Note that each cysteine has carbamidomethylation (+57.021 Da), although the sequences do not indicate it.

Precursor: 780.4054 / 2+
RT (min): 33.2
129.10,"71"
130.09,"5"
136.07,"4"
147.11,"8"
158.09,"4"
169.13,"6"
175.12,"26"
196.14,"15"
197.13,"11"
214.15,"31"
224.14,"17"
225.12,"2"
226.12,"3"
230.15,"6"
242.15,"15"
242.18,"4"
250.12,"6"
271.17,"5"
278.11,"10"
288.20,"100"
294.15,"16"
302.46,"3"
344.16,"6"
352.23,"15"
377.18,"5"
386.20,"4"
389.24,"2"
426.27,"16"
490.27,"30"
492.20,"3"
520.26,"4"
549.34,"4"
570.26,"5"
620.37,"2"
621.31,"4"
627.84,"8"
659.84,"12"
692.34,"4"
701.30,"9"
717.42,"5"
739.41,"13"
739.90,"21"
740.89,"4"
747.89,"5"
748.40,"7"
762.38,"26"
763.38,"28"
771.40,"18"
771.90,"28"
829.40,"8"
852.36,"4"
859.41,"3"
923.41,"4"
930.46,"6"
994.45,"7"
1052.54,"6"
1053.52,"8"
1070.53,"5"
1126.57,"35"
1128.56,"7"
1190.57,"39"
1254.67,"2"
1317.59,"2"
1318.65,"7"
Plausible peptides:
  QIKPVAACAMPVM[+15.9949]K (99%)
Modifications: oxidation on M13
Theoretical neutral mass: 1558.8034 Da
Explained intensity: 53%
Backbone bonds with an ion: 9 of 13
Neutral mass: 1558.796 Da
Order taken from the database: Q1-I2, P4-V5, A7-C8, P11-V12
Labelled peaks: {"y_1": 147.11, "y_2": 294.15, "y_4": 490.27, "y_5": 621.31, "y_6": 692.34, "y_8": 923.41, "y_9": 994.45, "y_11": 1190.57, "y_12": 1318.65, "y_12^2": 659.84, "b_2": 242.15, "b_10": 1070.53, "y_1-H2O": 129.10, "y_1-NH3": 130.09, "y_2-CH4SO": 230.15, "y_4-CH4SO": 426.27, "y_8-CH4SO": 859.41, "y_11-CH4SO": 1126.57, "y_12-CH4SO": 1254.67, "b_2-H2O": 224.14, "b_2-NH3": 225.12, "b_3-H2O": 352.23, "b_5-NH3": 549.34, "b_6-NH3": 620.37, "b_10-H2O": 1052.54, "b_10-NH3": 1053.52, "a_2": 214.15, "parent-H2O^2": 771.40, "parent-NH3^2": 771.90, "int PVM[+15.9949]": 344.16}

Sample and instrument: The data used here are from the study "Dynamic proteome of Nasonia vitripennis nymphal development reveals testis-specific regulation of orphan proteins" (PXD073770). Species sampled: Nasonia vitripennis. Digestion: trypsin. The instrument was Q Exactive HF.